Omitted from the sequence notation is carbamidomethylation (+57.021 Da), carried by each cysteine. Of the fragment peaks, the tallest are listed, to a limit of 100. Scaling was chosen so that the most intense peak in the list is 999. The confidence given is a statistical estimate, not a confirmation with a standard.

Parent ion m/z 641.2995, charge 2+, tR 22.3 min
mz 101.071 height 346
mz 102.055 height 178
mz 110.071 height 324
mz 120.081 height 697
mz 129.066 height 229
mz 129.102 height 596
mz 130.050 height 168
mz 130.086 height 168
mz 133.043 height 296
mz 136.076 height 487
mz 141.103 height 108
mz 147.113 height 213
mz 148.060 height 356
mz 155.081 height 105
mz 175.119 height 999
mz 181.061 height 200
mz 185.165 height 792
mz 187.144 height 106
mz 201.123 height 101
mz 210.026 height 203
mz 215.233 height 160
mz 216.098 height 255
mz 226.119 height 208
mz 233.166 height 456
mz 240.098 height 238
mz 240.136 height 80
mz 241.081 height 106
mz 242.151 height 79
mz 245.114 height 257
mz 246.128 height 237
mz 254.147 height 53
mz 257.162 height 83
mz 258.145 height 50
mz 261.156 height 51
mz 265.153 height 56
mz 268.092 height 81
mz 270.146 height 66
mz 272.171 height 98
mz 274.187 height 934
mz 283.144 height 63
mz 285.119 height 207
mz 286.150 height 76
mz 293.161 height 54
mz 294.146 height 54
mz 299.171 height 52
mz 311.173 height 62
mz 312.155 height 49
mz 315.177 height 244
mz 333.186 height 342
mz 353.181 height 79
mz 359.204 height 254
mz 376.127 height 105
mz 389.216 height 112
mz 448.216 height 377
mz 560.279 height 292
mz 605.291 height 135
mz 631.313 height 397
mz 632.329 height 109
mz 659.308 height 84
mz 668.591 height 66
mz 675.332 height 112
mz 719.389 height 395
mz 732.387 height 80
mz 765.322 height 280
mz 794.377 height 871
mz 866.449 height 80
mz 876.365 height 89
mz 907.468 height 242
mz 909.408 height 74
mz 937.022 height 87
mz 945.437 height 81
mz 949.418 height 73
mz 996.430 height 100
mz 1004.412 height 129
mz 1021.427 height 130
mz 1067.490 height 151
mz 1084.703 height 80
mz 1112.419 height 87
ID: FIQQCTDDVR (99%)
Mods: only the fixed ones; Molecular formula: C53H84N16O19S; Precursor mass error: +2.0 ppm; Bond coverage: 6 of 9; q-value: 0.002; Protein match: Coactosin-like protein (Cotl1, Q9CQI6); Residues: 48-57; Taxon: Mus musculus
Ions assigned:
y1	175.119
y2	274.187
imm. F	120.081
a2	233.166
imm. Q	101.071
imm. C(cam)	133.043
y6	765.322
y5	605.291
y8	1021.427
y8-NH3	1004.412
b3	389.216
b7-NH3	876.365
b5-H2O	659.308
y2-NH3	257.162
y5-H2O 2+	294.146
b2	261.156

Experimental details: The sample was taken from Mus musculus. Proteins were subjected to digestion with trypsin. The instrument used was Q Exactive HF.